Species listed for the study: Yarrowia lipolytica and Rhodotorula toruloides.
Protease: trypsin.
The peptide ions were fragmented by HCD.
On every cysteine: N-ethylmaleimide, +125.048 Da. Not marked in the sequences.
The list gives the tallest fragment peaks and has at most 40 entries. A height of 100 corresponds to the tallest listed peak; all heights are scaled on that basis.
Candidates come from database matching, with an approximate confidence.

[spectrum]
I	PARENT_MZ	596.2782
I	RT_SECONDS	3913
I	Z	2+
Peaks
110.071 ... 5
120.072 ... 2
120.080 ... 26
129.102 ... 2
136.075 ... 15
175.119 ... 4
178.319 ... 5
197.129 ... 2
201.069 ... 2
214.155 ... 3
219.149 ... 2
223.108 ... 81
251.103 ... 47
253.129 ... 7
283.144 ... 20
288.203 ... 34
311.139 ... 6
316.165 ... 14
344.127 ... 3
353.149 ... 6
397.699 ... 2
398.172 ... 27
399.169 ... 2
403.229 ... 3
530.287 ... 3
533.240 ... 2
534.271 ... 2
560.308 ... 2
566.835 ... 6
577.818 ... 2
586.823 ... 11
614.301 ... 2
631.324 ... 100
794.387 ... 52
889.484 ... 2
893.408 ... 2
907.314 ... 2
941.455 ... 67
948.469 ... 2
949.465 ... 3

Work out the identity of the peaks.
Imm-F (120.080), Imm-Y (136.075), y1+ (175.119), a2+ (223.108), b2+ (251.103), int(YF-CO) (283.144), y2+ (288.203), int(YF) (311.139), y5++ (316.165), int(PMD) (344.127), y6++ (397.699), b3+ (398.172), y3+ (403.229), y4+ (534.271), y5-NH3+ (614.301), y5+ (631.324), y6+ (794.387), y7+ (941.455)

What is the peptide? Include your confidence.
SYFYPMDIR
Est. probability: 0.99

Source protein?
leucine--tRNA ligase (Rt10032_c11g4397, A0A511KJ46, Rhodotorula toruloides), residues 710 to 718 (other genes whose proteins hold it: 2).